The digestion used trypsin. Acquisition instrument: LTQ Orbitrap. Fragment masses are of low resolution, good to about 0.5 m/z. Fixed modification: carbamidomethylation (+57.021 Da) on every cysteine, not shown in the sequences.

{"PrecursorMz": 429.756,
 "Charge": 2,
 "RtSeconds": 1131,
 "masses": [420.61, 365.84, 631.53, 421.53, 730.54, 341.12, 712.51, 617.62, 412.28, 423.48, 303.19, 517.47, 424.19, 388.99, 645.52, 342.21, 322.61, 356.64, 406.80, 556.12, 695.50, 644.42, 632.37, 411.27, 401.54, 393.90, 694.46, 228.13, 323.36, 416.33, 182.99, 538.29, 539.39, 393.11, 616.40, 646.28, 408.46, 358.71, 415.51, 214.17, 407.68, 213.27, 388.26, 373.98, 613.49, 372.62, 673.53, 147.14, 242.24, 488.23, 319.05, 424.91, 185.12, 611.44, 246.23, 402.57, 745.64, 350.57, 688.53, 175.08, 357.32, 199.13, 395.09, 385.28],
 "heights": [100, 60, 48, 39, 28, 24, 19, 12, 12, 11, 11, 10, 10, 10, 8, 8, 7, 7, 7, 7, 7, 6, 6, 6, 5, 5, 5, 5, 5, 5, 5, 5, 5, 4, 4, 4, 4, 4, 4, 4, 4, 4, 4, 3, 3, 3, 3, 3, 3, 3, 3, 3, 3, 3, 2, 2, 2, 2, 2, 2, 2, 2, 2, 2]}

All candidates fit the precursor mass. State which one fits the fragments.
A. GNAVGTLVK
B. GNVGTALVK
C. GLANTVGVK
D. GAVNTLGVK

Choose D, GAVNTLGVK. In terms of matched b and y ions, the counts are 8 for A, 5 for B, 12 for C and 14 for D.

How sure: almost certain, 99%
Peaks accounted for: 147.14 (y1), 246.23 (y2), 303.19 (y3), 365.84 (y7++), 416.33 (y4), 420.61 (p-H2O++), 517.47 (y5), 538.29 (b6-H2O), 631.53 (y6), 632.37 (y6 13C), 694.46 (b8-H2O), 695.50 (b8-NH3), 712.51 (b8), 730.54 (y7)